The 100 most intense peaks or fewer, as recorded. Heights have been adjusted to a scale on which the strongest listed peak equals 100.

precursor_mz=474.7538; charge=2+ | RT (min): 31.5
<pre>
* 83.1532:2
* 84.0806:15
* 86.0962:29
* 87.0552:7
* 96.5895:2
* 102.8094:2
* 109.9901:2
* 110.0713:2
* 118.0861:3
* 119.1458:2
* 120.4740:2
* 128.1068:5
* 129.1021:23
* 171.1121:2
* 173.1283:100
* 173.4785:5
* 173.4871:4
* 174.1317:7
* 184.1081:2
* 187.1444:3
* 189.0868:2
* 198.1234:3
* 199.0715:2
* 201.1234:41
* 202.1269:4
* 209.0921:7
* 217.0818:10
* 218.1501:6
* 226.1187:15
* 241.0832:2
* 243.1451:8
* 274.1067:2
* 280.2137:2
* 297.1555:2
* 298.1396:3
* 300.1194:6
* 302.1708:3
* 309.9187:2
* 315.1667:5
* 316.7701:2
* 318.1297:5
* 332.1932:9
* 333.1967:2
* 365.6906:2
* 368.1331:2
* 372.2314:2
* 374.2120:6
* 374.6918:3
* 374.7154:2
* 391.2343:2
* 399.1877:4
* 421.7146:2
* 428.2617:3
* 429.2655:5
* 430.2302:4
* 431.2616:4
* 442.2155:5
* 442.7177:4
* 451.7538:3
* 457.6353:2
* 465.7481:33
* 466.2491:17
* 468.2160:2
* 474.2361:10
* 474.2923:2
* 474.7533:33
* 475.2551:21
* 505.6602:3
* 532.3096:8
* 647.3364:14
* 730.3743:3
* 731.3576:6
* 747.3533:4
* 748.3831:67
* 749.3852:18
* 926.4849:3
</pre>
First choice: SLTDTVNKA
Probability: 99%
PTMs: none
Calculated mass: 947.4924 Da
Explained intensity: 76%
Bond coverage: 7 of 8
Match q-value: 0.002
From protein: Protein TASOR (TASOR, Q9UK61)
Protein positions: 788-796
Measured neutral mass: 947.493 Da
Labelled peaks:
a2 173.1283
y7 748.3831
b2 201.1234
parent-H2O++ 465.7481
parent++ 474.7533
imm L/I 86.0962
parent++ isotope 475.2551
y7 isotope 749.3852
parent-H2O++ isotope 466.2491
imm K-NH3 84.0806
y6 647.3364
int TD 217.0818
y3 332.1932
y5 532.3096
int NK 243.1451
a2 isotope 174.1317
imm N 87.0552
int TDT-H2O 300.1194
y2 218.1501
b7 731.3576
int TDT 318.1297
y3-NH3 315.1667
b8++ 430.2302
b2 isotope 202.1269
b4-H2O 399.1877
y4 431.2616
b3 302.1708
y7++ 374.6918
y7-H2O 730.3743
y7-H2O++ 365.6906
y3 isotope 333.1967
int TD-CO 189.0868
b8-NH3++ 421.7146
int TD-H2O 199.0715

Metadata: The biological material was derived from Homo sapiens. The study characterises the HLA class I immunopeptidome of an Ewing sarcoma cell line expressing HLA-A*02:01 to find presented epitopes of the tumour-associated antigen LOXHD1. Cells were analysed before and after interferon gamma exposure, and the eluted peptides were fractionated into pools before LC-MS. Sample conditions: run type: fraction series; strain: SK-N-MC expressing HLA-A*02:01; material: cells; health: Ewing sarcoma; treatment: interferon gamma; dose: 100 IU/mL; time: 24 h; extract: HLA class I peptides (bb7.2 immunoprecipitation); fraction: 10. Enzyme: none (no digestion step). Peptides were fragmented with HCD and the spectra were recorded on Orbitrap Fusion.